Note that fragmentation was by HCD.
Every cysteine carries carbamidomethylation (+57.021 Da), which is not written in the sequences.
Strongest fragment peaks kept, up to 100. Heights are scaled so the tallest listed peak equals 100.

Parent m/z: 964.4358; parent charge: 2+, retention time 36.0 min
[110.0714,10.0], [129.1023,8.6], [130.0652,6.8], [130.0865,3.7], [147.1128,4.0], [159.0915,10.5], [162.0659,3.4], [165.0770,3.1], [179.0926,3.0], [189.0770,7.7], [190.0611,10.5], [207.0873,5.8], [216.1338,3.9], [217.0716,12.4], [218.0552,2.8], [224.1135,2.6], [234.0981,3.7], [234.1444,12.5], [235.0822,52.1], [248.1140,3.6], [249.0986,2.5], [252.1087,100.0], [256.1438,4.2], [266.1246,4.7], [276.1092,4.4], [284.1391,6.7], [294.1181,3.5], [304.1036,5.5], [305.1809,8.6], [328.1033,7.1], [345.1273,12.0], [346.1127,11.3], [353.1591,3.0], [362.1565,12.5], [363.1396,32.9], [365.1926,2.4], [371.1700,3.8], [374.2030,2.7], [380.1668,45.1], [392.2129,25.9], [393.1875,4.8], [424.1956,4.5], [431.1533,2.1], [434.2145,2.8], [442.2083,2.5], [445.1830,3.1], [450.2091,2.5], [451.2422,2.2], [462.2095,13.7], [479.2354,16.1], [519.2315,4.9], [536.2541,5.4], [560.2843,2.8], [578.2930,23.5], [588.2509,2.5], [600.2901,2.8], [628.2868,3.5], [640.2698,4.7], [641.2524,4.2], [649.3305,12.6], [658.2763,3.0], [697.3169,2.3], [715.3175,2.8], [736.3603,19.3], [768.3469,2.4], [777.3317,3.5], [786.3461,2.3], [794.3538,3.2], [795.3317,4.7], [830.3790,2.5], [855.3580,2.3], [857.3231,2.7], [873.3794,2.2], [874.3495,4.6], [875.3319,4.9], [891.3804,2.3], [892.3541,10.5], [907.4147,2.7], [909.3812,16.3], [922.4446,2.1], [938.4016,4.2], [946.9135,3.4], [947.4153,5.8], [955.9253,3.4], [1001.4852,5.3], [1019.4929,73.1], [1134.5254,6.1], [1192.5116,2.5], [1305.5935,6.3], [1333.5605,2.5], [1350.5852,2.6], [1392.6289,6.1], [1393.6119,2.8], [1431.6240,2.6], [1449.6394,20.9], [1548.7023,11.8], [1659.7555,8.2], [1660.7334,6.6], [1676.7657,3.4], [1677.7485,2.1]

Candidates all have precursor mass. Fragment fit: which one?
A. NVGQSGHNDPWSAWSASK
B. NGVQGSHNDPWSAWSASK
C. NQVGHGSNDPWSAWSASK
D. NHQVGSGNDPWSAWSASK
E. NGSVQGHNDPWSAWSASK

D
Looking at matched b and y ions, we get 17 for A, 17 for B, 19 for C, 26 for D and 17 for E.

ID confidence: confident, 99%
Marked peaks:
immonium H	110.0714
y1-H2O	129.1023
y1-NH3	130.0865
y1	147.1128
immonium W	159.0915
y2-H2O	216.1338
a2	224.1135
b2-H2O	234.0981
y2	234.1444
b2-NH3	235.0822
b2	252.1087
PW-CO internal	256.1438
HQ internal	266.1246
PW internal	284.1391
y3	305.1809
PWS-H2O internal	353.1591
b3-H2O	362.1565
b3-NH3	363.1396
HQV internal	365.1926
PWS internal	371.1700
y4-H2O	374.2030
b3	380.1668
y4	392.2129
PWSA internal	442.2083
a4	451.2422
b4-NH3	462.2095
b4	479.2354
b5-NH3	519.2315
b5	536.2541
y5-H2O	560.2843
y5	578.2930
b11-NH3 2+	588.2509
PWSAW internal	628.2868
b12 2+	640.2698
y6	649.3305
PWSAWS internal	715.3175
y7	736.3603
b8-NH3	777.3317
b8	794.3538
y16-NH3 2+	830.3790
b17 2+	891.3804
b9-NH3	892.3541
y17 2+	907.4147
b9	909.3812
y8	922.4446
precursor-NH3 2+	955.9253
y9-H2O	1001.4852
y9	1019.4929
y10	1134.5254
b11	1192.5116
y12	1305.5935
b13-NH3	1333.5605
b13	1350.5852
y13	1392.6289
y14-H2O	1431.6240
y14	1449.6394
y15	1548.7023
y16	1676.7657